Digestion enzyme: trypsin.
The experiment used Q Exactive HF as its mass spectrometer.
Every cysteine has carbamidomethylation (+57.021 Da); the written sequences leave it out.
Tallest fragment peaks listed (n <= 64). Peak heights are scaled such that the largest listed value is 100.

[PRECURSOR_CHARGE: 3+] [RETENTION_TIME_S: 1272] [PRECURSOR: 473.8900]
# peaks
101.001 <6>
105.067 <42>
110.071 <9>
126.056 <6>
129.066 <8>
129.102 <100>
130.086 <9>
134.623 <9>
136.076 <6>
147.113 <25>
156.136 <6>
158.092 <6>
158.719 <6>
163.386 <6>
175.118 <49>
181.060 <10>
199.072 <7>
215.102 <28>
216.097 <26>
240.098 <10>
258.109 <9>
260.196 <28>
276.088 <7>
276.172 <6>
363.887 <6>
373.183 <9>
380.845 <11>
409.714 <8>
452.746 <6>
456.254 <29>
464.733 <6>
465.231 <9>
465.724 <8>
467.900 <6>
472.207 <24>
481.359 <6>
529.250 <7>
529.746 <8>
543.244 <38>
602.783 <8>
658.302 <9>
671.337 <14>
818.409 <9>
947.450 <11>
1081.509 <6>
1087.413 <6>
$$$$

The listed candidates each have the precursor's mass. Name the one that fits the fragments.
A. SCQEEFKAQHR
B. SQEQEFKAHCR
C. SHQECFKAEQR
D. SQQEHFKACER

The peptide is SQEQEFKAHCR (B).

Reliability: high
Matched peaks:
y1: 175.118
y3: 472.207
y4: 543.244
y5: 671.337
y6: 818.409
y6++: 409.714
y7: 947.450
y9++: 602.783
b2: 216.097
y1-NH3: 158.092
y8-H2O++: 529.250
y8-NH3++: 529.746
y10-NH3++: 658.302
b2-NH3: 199.072
b8-H2O++: 465.724
imm(H): 110.071